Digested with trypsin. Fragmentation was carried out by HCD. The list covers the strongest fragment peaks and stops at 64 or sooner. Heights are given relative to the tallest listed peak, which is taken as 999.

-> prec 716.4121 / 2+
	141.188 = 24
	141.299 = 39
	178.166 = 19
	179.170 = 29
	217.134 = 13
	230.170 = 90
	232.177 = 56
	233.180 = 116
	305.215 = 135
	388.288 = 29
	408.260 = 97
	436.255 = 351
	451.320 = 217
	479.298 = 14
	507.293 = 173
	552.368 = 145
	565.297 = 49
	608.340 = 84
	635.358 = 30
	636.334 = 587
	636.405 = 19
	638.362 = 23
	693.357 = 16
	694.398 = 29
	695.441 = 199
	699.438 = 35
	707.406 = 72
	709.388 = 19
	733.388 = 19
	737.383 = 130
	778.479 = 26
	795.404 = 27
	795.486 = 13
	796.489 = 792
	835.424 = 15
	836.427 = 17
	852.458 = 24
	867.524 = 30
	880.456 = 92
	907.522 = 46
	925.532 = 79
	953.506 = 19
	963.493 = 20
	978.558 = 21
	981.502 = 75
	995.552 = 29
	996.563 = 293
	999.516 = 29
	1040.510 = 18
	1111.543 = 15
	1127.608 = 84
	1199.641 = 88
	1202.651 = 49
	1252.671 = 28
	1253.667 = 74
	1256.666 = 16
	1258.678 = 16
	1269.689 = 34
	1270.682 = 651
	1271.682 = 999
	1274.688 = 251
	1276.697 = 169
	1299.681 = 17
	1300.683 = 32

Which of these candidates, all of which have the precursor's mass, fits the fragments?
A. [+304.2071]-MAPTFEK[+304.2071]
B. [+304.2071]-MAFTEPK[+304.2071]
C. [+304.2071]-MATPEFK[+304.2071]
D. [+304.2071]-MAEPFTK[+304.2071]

D
Matches (b and y ions) = 7 for A, 6 for B, 7 for C and 12 for D.

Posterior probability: 98%
Annotated peaks: 305.215 = intact tag, 408.260 = a1, 436.255 = b1, 451.320 = y1, 479.298 = a2, 507.293 = b2, 552.368 = y2, 608.340 = a3, 636.334 = b3, 699.438 = y3, 707.406 = precursor-H2O 2+, 733.388 = b4, 778.479 = y4-H2O, 796.489 = y4, 852.458 = a5, 880.456 = b5, 907.522 = y5-H2O, 925.532 = y5, 953.506 = a6, 963.493 = b6-H2O, 978.558 = y6-H2O, 981.502 = b6, 996.563 = y6